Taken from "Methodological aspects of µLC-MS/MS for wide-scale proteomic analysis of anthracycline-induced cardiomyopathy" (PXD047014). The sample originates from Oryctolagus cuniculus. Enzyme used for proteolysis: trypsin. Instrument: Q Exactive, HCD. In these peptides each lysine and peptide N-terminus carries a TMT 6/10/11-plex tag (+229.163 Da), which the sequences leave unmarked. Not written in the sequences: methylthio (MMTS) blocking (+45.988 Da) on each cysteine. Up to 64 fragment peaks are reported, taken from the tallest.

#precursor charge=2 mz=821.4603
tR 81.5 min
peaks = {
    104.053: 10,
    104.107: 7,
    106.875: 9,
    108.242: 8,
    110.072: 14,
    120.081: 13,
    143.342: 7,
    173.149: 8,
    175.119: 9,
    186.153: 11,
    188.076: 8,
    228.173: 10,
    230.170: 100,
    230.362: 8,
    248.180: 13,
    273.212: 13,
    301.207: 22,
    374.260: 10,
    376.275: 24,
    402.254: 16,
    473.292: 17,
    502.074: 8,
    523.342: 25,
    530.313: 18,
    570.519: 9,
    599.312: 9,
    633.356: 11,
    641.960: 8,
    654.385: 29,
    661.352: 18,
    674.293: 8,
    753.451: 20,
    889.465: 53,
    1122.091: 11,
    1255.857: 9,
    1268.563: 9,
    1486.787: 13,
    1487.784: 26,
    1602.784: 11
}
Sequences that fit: {"ATAGMLDVMFK": "99%"}
Chemical formula: C68[13C]8H126N14[15N]2O19S2; Precursor mass error: +1.5 ppm; Intensity explained: 63%; Bonds covered: 9 of 10; Protein: Lipopolysaccharide-binding protein (LBP, P17454); Protein's organism: Oryctolagus cuniculus; Stretches of unproven order: L6-D7
Peak identities:
230.170: whole tag
889.465: b7
654.385: y3
523.342: y2
376.275: y1
301.207: b1
753.451: y4
530.313: b4
661.352: b5
473.292: b3
402.254: b2
120.081: imm. F
273.212: a1
633.356: a5
104.053: imm. M
374.260: a2